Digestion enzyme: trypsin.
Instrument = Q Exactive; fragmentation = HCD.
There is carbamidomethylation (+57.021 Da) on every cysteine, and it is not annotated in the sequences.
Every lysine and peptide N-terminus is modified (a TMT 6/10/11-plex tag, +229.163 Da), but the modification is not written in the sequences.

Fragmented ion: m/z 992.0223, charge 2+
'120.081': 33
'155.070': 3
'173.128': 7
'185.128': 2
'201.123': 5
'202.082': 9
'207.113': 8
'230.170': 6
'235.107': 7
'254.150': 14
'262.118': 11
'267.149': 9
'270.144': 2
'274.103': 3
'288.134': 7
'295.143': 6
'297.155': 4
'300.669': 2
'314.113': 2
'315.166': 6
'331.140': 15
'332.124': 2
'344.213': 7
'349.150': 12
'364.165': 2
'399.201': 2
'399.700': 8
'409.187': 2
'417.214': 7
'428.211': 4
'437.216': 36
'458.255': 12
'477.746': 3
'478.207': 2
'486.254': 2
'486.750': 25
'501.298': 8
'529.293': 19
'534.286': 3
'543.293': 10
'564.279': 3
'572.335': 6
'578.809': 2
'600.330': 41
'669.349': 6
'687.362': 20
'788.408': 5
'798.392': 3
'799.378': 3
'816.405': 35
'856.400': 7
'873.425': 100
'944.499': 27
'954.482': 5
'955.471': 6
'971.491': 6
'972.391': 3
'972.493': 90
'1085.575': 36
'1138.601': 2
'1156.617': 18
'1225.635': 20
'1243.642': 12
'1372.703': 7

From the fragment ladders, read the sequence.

The neutral mass of the precursor (m/z 992.0223, 2+) is 1982.030 Da.

With a proton (1.007) as the starting point, the b ladder from the N-terminus reads:
b1 344.213: +343.206 = N with the terminal +229.16
b2 458.255: +114.042 = N
b3 529.293: +71.038 = A
b4 600.330: +71.037 = A
b5 687.362: +87.032 = S
b6 816.405: +129.043 = E
b7 873.425: +57.020 = G
b8 972.493: +99.068 = V
b9 1085.575: +113.082 = L/I
b10 1156.617: +71.042 = A
b11 1243.642: +87.025 = S
Spacing between the final b ion and MH+ minus water: 721.38 = a stretch of undetermined residues

Reading, N- to C-terminus: NNAASEGVLAS<gap 721.38> (unresolved stretches are given as masses). Read L as L or I.

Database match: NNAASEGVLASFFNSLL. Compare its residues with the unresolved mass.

The gap of 721.38 is FFNSLL, calculated 721.380.
Total: 1982.031 Da calculated, 1982.030 Da from the precursor.

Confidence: very strong
What each peak is: b7 = 873.425, b8 = 972.493, b4 = 600.330, b9 = 1085.575, b6 = 816.405, imm F = 120.081, a8 = 944.499, b11-H2O = 1225.635, b5 = 687.362, b3 = 529.293, b10 = 1156.617, internal FNS-H2O = 331.140, internal FNS = 349.150, b2 = 458.255, b11 = 1243.642, internal FN = 262.118, internal NS = 202.082, internal FF-CO = 267.149, internal SF-CO = 207.113, a3 = 501.298, internal SL-CO = 173.128, internal SF = 235.107, b12-H2O = 1372.703, b1 = 344.213, b7-NH3 = 856.400, internal FF = 295.143, b8-NH3 = 955.471, whole tag = 230.170, b5-H2O = 669.349, internal NSL = 315.166, a4 = 572.335, a6 = 788.408, b8-H2O = 954.482, internal SL = 201.123, internal NSL-H2O = 297.155, internal SEG = 274.103, b6-NH3 = 799.378, b6-H2O = 798.392, internal FFN = 409.187, b10-H2O = 1138.601, internal LA = 185.128